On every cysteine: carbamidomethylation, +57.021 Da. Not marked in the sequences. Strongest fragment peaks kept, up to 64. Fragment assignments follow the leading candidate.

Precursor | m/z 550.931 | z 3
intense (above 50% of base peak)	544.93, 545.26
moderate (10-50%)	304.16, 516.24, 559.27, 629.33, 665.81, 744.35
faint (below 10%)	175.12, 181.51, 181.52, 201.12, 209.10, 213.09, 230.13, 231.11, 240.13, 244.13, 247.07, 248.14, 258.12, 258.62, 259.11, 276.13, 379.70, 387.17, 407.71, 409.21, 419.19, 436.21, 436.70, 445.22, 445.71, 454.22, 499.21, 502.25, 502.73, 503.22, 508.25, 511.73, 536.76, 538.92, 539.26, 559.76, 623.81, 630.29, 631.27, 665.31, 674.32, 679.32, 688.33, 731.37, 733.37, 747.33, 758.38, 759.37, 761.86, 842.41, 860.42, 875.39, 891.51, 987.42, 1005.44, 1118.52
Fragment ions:
  175.12 y1 +R
  304.16 y2 +E
  419.19 y3 +D
  516.24 y4 +P
  258.62 y4++
  629.33 y5 +L
  744.35 y6 +D
  875.39 y7 +M
  502.25 y8++ +K
  1118.52 y9 +D
  559.76 y9++
  623.81 y10++ +K
  688.33 y11++ +E
  761.86 y12++ +F
  508.25 y12+++
  276.13 b2 +QF
  454.22 b7++
  511.73 b8++ +D
  674.32 b11++ +LPD
  499.21 y4-NH3
  679.32 y11-H2O++
  258.12 b2-H2O
  259.11 b2-NH3
  387.17 b3-H2O
  630.29 b5-H2O
  631.27 b5-NH3
  758.38 b6-H2O
  759.37 b6-NH3
  379.70 b6-H2O++
  445.22 b7-H2O++
  445.71 b7-NH3++
  1005.44 b8-NH3
  502.73 b8-H2O++
  503.22 b8-NH3++
  559.27 b9-H2O++
  665.31 b11-H2O++
  665.81 b11-NH3++
  248.14 a2
  544.93 p-H2O+++
  545.26 p-NH3+++
  213.09 int. PD
  244.13 int. KD
  247.07 int. MD
Rank 1: QFEKDKMDLPDER (very strong)
Formula: C70H111N19O25S | Calculated mass: 1649.7719 Da | Matched intensity: 91% | Bonds covered: 12 of 12 | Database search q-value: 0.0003 | Protein: Protein kinase domain-containing protein (CHLRE_10g434500v5, A0A2K3DA31) | Organism: Chlamydomonas reinhardtii | Measured neutral mass: 1649.771 Da | Order taken from the database: none

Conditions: This sample is of Chlamydomonas reinhardtii origin. The proteins underwent trypsin digestion. Spectra from Orbitrap Eclipse.